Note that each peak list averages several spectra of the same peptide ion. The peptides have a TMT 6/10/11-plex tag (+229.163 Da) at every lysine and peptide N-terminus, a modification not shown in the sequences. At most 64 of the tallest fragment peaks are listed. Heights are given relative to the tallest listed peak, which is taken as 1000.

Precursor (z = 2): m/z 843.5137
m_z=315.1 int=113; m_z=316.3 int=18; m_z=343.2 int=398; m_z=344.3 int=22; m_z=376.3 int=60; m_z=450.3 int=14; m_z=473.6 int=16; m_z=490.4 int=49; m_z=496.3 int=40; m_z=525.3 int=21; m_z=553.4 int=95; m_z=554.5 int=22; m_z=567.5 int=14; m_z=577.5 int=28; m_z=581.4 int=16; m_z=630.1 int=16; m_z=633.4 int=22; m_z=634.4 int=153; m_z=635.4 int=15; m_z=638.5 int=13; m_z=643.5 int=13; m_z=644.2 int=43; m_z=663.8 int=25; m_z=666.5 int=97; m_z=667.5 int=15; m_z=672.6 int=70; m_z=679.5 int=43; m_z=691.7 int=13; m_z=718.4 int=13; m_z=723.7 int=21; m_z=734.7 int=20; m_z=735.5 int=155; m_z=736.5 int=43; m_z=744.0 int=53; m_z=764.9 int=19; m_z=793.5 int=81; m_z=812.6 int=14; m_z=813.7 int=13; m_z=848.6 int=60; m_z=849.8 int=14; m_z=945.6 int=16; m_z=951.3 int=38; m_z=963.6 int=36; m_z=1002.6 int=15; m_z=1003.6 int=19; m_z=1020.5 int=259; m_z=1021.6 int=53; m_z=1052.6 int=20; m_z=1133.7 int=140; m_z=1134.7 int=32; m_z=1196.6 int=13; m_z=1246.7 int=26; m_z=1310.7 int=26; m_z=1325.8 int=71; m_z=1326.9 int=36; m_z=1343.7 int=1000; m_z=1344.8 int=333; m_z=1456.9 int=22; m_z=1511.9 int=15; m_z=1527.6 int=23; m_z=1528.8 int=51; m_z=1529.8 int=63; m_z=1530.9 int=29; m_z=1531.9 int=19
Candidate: IPIIGDLTGSNK
Probability: 0.99
Modified residues: only the fixed ones | Theoretical neutral mass: 1685.0129 Da
Assigned peaks: 315.1 -> a1 | 343.2 -> b1 | 376.3 -> y1 | 490.4 -> y2 | 525.3 -> a3 | 553.4 -> b3 | 554.5 -> b3 iso1 | 577.5 -> y3 | 634.4 -> y4 | 635.4 -> y4 iso1 | 666.5 -> b4 | 667.5 -> b4 iso1 | 672.6 -> y11²⁺ | 723.7 -> b5 | 735.5 -> y5 | 736.5 -> y5 iso1 | 848.6 -> y6 | 963.6 -> y7 | 1020.5 -> y8 | 1021.6 -> y8 iso1 | 1052.6 -> b8 | 1133.7 -> y9 | 1134.7 -> y9 iso1 | 1246.7 -> y10 | 1310.7 -> b11 | 1325.8 -> y11-H2O | 1343.7 -> y11 | 1344.8 -> y11 iso1

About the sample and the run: Source species: Zea mays. The spectra were recorded with CID fragmentation. Fragments were measured at unit resolution, so match them within 0.5 m/z.